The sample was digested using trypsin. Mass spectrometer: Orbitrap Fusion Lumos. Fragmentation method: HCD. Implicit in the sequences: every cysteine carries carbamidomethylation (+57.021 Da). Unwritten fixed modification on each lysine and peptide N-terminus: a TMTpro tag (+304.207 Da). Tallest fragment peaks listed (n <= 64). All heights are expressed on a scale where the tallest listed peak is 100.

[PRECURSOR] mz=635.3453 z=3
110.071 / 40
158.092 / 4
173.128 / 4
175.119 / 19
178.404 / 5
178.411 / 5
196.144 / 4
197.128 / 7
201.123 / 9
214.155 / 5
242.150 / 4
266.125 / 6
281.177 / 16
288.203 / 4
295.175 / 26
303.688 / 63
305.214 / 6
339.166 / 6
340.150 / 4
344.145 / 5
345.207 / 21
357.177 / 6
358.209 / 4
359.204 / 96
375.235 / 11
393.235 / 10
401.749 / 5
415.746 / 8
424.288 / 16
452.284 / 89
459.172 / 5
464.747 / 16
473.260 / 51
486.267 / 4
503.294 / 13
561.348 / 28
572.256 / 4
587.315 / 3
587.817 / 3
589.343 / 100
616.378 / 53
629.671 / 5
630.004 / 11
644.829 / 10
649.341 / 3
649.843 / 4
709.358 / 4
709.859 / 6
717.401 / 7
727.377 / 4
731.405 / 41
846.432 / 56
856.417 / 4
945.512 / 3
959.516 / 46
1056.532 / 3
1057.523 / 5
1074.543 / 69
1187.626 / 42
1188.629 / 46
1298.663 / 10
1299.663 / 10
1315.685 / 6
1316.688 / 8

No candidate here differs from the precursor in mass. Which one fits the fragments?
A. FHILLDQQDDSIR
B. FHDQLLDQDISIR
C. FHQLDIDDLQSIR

Candidate C, FHQLDIDDLQSIR. b and y ions matched in the spectrum: 7 for A, 13 for B and 21 for C.

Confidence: firm
Identified fragments:
175.119,y1
288.203,y2
375.235,y3
503.294,y4
616.378,y5
731.405,y6
846.432,y7
959.516,y8
1074.543,y9
1187.626,y10
1315.685,y11
452.284,b1
589.343,b2
295.175,b2²⁺
717.401,b3
359.204,b3²⁺
415.746,b4²⁺
945.512,b5
473.260,b5²⁺
587.315,b7²⁺
644.829,b8²⁺
158.092,y1-NH3
358.209,y3-NH3
486.267,y4-NH3
1056.532,y9-H2O
1057.523,y9-NH3
1298.663,y11-NH3
649.341,y11-H2O²⁺
464.747,b5-NH3²⁺
424.288,a1
561.348,a2
629.671,precursor-NH3³⁺
173.128,int SI-CO
201.123,int SI
214.155,int QL-CO
242.150,int QL
266.125,int HQ
344.145,int DID
357.177,int QLD
459.172,int DIDD
110.071,imm(H)
305.214,intact tag
587.817,b7²⁺ 13C
649.843,y11-H2O²⁺ 13C
1188.629,y10 13C
1299.663,y11-NH3 13C
1316.688,y11 13C